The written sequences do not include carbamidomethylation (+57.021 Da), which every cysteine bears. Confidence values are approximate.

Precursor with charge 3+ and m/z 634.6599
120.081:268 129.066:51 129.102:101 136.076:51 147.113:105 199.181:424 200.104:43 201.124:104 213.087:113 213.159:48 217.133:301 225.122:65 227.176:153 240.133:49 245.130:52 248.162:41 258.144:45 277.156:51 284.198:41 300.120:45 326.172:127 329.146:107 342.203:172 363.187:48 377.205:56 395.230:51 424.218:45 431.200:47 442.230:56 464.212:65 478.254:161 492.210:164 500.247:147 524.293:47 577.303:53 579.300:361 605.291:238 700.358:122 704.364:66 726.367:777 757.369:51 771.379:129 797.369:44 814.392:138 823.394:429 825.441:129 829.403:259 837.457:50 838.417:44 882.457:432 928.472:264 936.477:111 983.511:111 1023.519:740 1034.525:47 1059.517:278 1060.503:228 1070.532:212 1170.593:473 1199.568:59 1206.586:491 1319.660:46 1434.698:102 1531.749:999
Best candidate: LLGSPN[Deamidated]LFMVETVHSEK
Match probability: 98%
Elemental formula: C85H136N20O27S; Error: -1.4 ppm; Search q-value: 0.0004; Source protein: Pyridoxal phosphate homeostasis protein (LOC113494698, A0A7E5VKU6); Location: 102-118; Taxon: Trichoplusia ni; Measured neutral mass: 1900.958 Da; Stretches of unproven order: T12-V13, S15-E16
Fragment assignments:
  120.081 immonium F
  129.102 y1-H2O
  147.113 y1
  199.181 a2
  227.176 b2
  258.144 y2-H2O
  284.198 b3
  300.120 int. SPN[Deamidated]
  326.172 int. PN[Deamidated]L
  363.187 y3
  500.247 y4
  700.358 y6
  757.369 y13-H2O 2+
  825.441 b8-H2O
  829.403 y7
  838.417 y15 2+
  928.472 y8
  1059.517 y9
  1206.586 y10
  1319.660 y11
  1434.698 y12
  1531.749 y13

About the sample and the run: Species in the dataset: Spodoptera frugiperda and Trichoplusia ni. Sample conditions: strain: High Five; material: cells; extract: tryptic peptides, high pH reversed-phase prefractionated; method: MaxQuant Andromeda peak list, HCD FTMS. The proteins were cleaved with trypsin. These are deconvoluted peaks, so an ion of higher charge, the precursor included, can appear at its 1+ m/z.